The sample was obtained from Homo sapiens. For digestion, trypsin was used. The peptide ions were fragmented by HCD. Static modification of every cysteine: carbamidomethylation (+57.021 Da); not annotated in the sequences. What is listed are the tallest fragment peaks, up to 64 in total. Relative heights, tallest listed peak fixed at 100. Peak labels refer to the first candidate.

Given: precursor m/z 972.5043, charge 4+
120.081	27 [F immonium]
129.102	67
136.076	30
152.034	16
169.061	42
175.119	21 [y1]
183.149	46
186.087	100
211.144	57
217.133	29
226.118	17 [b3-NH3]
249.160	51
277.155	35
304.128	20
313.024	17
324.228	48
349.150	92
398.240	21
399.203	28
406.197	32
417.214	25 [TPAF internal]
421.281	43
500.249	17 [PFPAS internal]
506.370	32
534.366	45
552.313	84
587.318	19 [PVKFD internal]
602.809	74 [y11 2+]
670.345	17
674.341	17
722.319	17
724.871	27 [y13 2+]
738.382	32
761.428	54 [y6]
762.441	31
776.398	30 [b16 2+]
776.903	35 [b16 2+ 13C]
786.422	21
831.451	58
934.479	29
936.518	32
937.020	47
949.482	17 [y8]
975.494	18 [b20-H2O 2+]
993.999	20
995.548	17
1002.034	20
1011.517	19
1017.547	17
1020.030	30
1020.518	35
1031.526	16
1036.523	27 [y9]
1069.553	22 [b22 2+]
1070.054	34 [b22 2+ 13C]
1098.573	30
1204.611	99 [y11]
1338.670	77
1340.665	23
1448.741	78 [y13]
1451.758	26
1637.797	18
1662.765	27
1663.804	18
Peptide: GGKPQFGLGELSAHATPAFTAVLTSPFPASGMPVKFDR, 60%
Neutral mass: 3885.988 Da